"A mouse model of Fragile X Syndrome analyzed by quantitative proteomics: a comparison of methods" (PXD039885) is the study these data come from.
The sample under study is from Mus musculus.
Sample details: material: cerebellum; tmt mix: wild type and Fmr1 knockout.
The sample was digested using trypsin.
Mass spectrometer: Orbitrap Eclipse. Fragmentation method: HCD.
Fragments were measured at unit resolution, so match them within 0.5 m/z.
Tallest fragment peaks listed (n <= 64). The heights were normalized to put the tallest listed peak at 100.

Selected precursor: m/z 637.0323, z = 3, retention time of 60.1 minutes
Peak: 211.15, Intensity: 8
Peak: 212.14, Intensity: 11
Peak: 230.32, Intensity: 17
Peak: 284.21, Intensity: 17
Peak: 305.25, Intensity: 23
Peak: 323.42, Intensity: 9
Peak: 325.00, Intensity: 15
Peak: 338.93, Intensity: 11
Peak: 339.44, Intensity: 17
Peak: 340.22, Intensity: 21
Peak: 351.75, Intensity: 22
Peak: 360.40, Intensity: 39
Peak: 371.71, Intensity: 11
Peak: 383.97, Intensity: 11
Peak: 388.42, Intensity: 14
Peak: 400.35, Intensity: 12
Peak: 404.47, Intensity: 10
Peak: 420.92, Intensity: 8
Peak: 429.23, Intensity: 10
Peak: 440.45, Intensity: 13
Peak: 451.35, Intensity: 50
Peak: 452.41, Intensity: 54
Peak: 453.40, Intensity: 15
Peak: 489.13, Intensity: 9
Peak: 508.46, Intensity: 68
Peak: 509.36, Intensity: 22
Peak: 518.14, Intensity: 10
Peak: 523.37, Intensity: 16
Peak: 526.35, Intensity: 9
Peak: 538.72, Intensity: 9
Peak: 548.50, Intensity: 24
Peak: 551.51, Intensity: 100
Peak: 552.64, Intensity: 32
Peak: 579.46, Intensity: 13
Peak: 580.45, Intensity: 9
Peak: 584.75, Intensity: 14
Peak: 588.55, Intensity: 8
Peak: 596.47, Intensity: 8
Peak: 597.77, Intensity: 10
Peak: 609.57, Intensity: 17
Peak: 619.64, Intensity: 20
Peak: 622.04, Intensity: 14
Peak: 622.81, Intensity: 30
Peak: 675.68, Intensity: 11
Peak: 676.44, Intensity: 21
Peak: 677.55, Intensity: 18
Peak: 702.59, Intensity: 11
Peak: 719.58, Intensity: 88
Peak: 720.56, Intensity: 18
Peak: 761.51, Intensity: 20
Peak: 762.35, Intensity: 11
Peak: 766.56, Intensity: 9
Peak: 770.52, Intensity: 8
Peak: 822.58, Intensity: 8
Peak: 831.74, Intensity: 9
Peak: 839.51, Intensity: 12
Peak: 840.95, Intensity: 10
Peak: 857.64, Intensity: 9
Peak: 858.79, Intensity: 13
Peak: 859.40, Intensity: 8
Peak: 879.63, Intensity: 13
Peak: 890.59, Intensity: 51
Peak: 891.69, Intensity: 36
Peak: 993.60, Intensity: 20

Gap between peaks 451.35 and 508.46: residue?
Delta = 57.11; match: glycine (G) (residue mass 57.02).

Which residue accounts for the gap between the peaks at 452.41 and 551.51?
Observed 99.10, residue mass 99.07, matched to valine (V).

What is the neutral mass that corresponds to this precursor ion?
1908.075 Da, obtained as 3 × (m/z − 1.00728).

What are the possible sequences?
[TMTpro]-FVPLEWNPNGK[TMTpro]
Probability: 0.99

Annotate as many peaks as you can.
y4²⁺ 360.40, y1 451.35, b1 452.41, b1 isotope 453.40, y2 508.46, y2 isotope 509.36, a2 523.37, b2 551.51, b2 isotope 552.64, y4 719.58, y4 isotope 720.56, b4 761.51, b4 isotope 762.35, b5 890.59, b5 isotope 891.69